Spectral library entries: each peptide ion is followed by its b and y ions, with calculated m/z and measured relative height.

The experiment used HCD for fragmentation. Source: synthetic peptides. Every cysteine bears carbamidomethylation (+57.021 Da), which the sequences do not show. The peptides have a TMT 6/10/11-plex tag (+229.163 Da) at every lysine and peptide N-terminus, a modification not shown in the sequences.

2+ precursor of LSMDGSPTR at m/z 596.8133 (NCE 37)
175.119 33 y1
259.140 6 y5++
276.167 1 y2
343.254 19 b1
373.219 7 y3
430.286 13 b2
460.251 2 y4
517.273 100 y5
561.327 8 b3
632.300 6 y6
676.354 59 b4
733.375 17 b5
763.340 6 y7
820.407 38 b6
850.372 26 y8
917.460 1 b7

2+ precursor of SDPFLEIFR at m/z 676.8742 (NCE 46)
175.119 60 y1
317.202 21 b1
322.187 13 y2
432.229 100 b2
435.271 21 y3
529.282 22 b3
564.314 4 y4
676.350 43 b4
789.434 15 b5
824.466 2 y6
918.477 10 b6
921.519 46 y7

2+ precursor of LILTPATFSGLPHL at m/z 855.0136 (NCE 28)
269.161 9 y2
343.254 9 b1
366.214 100 y3
456.338 9 b2
569.422 9 b3
670.470 23 b4
789.466 23 b13++
939.608 5 b7
1039.557 9 y10
1230.729 14 b10
1343.814 50 b11

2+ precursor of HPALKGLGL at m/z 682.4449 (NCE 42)
189.123 1 y2
367.229 100 b1
415.289 2 y6++
464.282 4 b2
499.334 3 y8++
503.334 5 b5++
531.845 7 b6++
535.319 11 b3
588.387 3 b7++
616.898 4 b8++
648.403 7 b4
716.487 26 y5
829.571 14 y6
900.608 9 y7
997.661 72 y8

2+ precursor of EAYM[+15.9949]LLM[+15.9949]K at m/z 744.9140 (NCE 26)
359.213 100 b1
376.276 94 y1
430.250 85 b2
523.311 49 y2
593.313 73 b3
636.395 37 y3
740.349 37 b4
749.479 31 y4
853.433 40 b5
896.515 25 y5
966.517 53 b6
1059.578 20 y6
1113.552 26 b7
1130.615 40 y7

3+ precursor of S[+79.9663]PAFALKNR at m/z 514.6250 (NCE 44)
175.119 100 y1
289.162 14 y2
380.256 4 y4++
397.169 47 b1
415.774 16 y5++
489.308 18 y6++
524.827 19 y7++
565.258 21 b3
573.353 90 y8++
646.420 8 y3
712.327 10 b4
759.504 11 y4
783.364 5 b5
830.541 15 y5
977.609 11 y6
1048.646 10 y7

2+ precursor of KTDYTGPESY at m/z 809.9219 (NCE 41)
182.081 37 y1
269.113 17 y2
495.209 10 y4
534.310 53 b5++
562.821 90 b6++
587.428 37 b1
611.348 20 b7++
675.869 20 b8++
688.476 7 b2
803.503 100 b3
966.566 20 b4
1067.614 13 b5
1124.635 23 b6

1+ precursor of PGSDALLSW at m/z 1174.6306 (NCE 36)
205.097 1 y1
384.244 7 b2
471.276 7 b3
586.303 100 b4
657.341 61 b5
770.425 51 b6
883.509 18 b7
970.541 6 b8

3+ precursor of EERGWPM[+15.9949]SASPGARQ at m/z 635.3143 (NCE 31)
322.682 7 b3++
351.193 7 b4++
359.213 7 b1
431.236 7 y4
444.232 14 b5++
509.243 21 y10++
528.289 29 y5
615.321 100 y6
645.311 7 b9++
686.358 21 y7
688.827 14 b10++
765.864 7 b12++
773.390 21 y8

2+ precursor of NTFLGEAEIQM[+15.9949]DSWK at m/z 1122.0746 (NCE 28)
344.213 25 b1
376.276 50 y1
445.261 33 b2
562.355 17 y2
592.329 42 b3
649.387 100 y3
705.413 58 b4
762.435 17 b5
764.414 8 y4
891.477 33 b6
911.449 8 y5
962.514 17 b7
1039.508 8 y6
1091.557 42 b8
1152.592 8 y7
1204.641 17 b9
1538.736 8 y11